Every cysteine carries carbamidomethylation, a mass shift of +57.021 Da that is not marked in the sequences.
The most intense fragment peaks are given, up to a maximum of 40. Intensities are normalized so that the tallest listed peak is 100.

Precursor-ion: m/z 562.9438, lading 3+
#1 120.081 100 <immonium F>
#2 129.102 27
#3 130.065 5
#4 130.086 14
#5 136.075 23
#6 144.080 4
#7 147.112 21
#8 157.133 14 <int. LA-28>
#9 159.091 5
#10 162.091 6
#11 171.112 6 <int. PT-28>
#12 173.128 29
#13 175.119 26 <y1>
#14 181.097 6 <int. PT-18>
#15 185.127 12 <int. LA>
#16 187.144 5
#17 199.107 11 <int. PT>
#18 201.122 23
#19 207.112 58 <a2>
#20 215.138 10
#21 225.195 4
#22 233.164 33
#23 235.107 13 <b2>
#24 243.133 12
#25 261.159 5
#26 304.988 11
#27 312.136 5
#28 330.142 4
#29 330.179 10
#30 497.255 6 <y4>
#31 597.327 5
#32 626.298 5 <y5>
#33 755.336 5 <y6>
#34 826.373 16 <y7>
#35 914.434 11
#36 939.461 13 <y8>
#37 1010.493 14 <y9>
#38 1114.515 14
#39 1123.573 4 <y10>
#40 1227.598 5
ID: SFPTMLALAEEGQHR [secure, 99%]
Error: -5.9 ppm
Share of listed intensity explained: 51%
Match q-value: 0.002
From protein: CST complex subunit CTC1 (Ctc1, Q5SUQ9)
Protein positions: 546-560
Precursor neutral mass: 1685.810 Da
Peptide ends: one end was not made by the enzyme
Residues whose order the peaks leave open: S1-F2, P3-M5, G12-H14

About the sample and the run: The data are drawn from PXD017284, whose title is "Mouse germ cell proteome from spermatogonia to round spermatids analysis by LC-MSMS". The sample comes from Mus musculus. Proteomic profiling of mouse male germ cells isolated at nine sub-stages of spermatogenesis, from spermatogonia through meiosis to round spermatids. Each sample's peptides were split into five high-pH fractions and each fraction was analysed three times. Sample conditions: material: male germ cells; fraction: fraction 2. Enzymatic digestion was performed using trypsin. The mass spectrometer used was Q Exactive HF, with HCD as the fragmentation method.